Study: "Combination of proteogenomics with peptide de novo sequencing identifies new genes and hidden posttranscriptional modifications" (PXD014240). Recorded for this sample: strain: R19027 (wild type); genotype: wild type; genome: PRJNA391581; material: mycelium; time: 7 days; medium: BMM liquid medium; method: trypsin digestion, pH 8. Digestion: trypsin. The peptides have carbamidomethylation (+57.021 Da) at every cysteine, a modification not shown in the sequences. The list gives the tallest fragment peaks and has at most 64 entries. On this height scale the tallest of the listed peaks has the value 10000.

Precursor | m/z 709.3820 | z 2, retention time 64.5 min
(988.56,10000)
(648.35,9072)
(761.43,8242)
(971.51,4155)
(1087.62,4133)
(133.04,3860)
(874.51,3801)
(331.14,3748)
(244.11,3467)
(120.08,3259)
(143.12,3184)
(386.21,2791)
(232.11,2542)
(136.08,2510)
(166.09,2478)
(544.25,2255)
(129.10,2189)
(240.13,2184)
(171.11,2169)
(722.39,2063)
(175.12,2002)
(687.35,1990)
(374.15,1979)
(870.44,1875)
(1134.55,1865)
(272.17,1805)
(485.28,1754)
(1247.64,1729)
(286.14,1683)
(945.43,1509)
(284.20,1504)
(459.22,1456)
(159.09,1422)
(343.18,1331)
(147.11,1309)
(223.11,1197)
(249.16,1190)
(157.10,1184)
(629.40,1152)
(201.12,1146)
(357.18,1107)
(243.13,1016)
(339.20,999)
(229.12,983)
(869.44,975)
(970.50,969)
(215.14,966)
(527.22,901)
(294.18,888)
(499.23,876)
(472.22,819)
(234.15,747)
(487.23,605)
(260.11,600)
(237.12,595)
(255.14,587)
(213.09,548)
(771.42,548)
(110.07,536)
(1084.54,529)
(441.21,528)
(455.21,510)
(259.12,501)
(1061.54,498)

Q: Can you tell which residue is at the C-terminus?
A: It is arginine (R).

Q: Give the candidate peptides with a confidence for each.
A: GICVNLIYVNPR (99%)

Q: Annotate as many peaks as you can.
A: 988.56 (y8), 648.35 (y5), 761.43 (y6), 1087.62 (y9), 133.04 (imm C(cam)), 874.51 (y7), 331.14 (b3), 143.12 (a2), 386.21 (y3), 232.11 (int. CV-CO), 136.08 (imm Y), 544.25 (b5), 171.11 (b2), 175.12 (y1), 374.15 (int. CVN), 272.17 (y2), 485.28 (y4), 527.22 (b5-NH3), 487.23 (int. ICVN), 260.11 (int. CV), 255.14 (y2-NH3)

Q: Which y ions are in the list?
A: y1, y2, y3, y4, y5, y6, y7, y8 and y9.

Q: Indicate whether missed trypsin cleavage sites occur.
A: Zero.

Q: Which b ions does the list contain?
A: b2, b3 and b5.

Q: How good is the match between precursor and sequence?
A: theoretical_mz=709.3847; error=-3.7 ppm.